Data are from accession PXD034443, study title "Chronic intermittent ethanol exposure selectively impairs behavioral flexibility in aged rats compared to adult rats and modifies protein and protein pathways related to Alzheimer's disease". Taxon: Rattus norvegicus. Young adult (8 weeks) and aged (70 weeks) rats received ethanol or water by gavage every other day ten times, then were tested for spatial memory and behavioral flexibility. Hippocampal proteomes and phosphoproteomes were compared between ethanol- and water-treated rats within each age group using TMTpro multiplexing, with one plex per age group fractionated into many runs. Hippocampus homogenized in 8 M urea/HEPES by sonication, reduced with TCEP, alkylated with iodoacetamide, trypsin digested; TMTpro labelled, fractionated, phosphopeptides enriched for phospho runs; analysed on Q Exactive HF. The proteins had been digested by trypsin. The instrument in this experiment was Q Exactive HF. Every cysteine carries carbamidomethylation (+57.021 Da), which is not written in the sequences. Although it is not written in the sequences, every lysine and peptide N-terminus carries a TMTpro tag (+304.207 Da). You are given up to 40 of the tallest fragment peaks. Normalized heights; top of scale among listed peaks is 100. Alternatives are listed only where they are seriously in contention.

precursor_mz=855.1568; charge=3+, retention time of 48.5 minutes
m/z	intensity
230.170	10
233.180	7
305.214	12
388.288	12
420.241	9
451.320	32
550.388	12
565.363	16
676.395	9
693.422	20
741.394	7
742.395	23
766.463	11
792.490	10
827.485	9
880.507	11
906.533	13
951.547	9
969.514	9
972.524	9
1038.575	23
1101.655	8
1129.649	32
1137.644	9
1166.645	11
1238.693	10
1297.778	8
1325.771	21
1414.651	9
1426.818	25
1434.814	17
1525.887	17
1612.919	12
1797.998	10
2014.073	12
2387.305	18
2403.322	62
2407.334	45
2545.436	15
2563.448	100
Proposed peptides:
1. DYNKPVTVSANSEVK [99%]
Calculated mass: 2562.4475 Da | Precursor mass error: +0.4 ppm | Explained intensity: 56% | Backbone bonds with an ion: 10 of 14 | Observed mass: 2562.449 Da
Ion assignments: 451.32 (y(1)), 550.39 (y(2)), 766.46 (y(4)), 880.51 (y(5)), 951.55 (y(6)), 1038.58 (y(7)), 1137.64 (y(8)), 1238.69 (y(9)), 1434.81 (y(11)), 420.24 (b(1)), 1129.65 (b(4)), 1325.77 (b(6)), 1426.82 (b(7)), 1525.89 (b(8)), 1612.92 (b(9)), 1798.00 (b(11)), 2014.07 (b(13)), 1101.66 (a(4)), 1297.78 (a(6)), 2563.45 (p), 305.21 (tag ion)